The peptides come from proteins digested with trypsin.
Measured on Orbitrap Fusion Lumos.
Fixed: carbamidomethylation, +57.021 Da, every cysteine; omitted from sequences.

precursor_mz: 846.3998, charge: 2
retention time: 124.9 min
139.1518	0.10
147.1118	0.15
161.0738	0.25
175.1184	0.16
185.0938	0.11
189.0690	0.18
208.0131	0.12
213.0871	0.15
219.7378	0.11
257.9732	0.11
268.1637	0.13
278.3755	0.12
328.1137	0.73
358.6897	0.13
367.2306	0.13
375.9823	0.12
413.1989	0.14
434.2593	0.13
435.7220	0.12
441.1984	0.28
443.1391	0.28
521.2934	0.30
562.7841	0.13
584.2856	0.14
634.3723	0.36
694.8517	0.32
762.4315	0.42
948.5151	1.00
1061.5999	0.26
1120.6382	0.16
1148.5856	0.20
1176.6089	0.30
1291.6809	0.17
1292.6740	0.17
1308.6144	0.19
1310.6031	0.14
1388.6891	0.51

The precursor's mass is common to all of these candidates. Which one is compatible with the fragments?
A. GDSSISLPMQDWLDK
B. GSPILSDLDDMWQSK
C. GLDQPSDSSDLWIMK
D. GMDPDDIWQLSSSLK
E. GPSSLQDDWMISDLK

Option D.

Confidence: 0.99
Peak labels:
147.1118  y1+
434.2593  y4+
521.2934  y5+
634.3723  y6+
762.4315  y7+
948.5151  y8+
1061.5999  y9+
1176.6089  y10+
1388.6891  y12+
694.8517  y12++
189.0690  b2+
161.0738  a2+
213.0871  int DP
328.1137  int DPD
441.1984  int PDDI
443.1391  int DPDD